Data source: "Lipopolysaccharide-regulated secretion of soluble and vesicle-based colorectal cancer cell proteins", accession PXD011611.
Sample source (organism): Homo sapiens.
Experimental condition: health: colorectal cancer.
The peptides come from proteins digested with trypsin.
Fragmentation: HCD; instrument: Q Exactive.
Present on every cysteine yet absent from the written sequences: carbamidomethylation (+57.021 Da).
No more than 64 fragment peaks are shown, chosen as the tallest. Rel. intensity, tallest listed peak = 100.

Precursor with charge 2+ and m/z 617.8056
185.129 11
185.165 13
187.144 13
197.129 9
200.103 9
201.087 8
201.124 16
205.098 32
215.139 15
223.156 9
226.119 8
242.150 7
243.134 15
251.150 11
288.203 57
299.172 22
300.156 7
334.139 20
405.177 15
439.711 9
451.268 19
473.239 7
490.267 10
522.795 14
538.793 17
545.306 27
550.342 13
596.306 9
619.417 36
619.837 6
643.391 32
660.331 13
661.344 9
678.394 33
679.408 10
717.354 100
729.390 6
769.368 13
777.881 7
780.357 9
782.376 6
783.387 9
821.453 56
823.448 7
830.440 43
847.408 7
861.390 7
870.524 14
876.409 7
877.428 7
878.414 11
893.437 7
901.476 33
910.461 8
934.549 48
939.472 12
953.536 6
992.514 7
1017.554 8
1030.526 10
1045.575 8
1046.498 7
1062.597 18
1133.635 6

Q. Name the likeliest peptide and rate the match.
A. GFQ(+0.98)ALGDAADIR
How sure: 99%
Could also be: none

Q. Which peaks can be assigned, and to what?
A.
288.20 y2
545.31 y5
660.33 y6
717.35 y7
830.44 y8
901.48 y9
1030.53 y10
205.10 b2
334.14 b3
405.18 b4
242.15 internal ALG
300.16 internal ADI

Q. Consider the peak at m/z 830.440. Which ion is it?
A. At m/z 830.440 the ion is y8, which denotes the last 8 residues (LGDAADIR), charge 1+.